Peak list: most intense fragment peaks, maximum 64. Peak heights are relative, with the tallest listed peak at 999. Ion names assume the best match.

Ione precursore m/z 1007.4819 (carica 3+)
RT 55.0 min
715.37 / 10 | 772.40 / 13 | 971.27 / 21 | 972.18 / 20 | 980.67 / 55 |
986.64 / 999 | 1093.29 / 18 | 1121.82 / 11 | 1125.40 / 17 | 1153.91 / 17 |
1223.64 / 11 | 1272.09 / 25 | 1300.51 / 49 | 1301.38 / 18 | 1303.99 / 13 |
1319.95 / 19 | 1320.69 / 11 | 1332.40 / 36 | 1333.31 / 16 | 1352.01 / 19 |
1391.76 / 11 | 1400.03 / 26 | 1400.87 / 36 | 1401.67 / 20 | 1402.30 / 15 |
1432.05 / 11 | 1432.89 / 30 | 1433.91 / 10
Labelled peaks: -
Sequence: unknown

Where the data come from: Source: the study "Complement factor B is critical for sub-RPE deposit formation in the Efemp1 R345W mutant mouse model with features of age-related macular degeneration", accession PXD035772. The biological source of the sample is Mus musculus. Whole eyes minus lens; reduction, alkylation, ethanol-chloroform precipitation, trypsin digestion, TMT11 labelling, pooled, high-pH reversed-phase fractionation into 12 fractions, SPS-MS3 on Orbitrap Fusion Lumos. Digestion protease: trypsin. The mass spectrometer used was Orbitrap Fusion Lumos, with CID as the fragmentation method. Fragment masses are of low resolution, good to about 0.5 m/z.